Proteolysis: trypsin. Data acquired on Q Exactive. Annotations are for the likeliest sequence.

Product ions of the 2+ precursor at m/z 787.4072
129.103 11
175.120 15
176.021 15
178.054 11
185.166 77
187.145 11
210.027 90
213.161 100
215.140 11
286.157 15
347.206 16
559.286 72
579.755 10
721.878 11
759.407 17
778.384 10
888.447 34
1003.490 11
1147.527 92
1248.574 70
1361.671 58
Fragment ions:
175.120	y1
347.206	y3
559.286	y5
759.407	y7
888.447	y8
1147.527	y11
1248.574	y12
1361.671	y13
213.161	b2
185.166	a2
187.145	LT-CO internal
215.140	LT internal
Peptide: IVLTGSDESLPDATR [99%]
PTMs: none
Formula: C66H112N18O26
Mass error: +0.2 ppm
Cleavages seen: 8 of 14
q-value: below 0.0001